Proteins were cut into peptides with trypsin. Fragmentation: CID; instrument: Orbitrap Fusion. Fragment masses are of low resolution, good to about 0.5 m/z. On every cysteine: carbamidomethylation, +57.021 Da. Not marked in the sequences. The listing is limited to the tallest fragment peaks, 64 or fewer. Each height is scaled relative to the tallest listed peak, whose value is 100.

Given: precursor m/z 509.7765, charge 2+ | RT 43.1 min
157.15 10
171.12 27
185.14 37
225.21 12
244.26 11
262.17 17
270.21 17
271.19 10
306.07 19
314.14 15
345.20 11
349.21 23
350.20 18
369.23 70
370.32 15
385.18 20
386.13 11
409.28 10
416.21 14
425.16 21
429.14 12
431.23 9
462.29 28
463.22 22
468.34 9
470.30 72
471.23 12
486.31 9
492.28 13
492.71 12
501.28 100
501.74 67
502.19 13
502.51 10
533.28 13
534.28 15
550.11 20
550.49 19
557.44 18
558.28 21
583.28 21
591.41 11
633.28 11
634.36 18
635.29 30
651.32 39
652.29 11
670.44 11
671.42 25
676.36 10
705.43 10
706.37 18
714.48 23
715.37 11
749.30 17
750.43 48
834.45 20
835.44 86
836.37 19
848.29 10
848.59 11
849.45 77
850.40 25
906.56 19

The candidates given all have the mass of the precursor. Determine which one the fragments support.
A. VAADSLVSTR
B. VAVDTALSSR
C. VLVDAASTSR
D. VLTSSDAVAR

The answer is B. b and y ions matched to peaks: 5 for A, 14 for B, 1 for C and 4 for D.

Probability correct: 99%
Fragment annotation: 157.15 -> y1-H2O+; 171.12 -> b2+; 262.17 -> y2+; 270.21 -> b3+; 349.21 -> y3+; 385.18 -> b4+; 462.29 -> y4+; 468.34 -> b5-H2O+; 486.31 -> b5+; 501.74 -> precursor-NH3++; 533.28 -> y5+; 557.44 -> b6+; 634.36 -> y6+; 670.44 -> b7+; 749.30 -> y7+; 848.59 -> y8+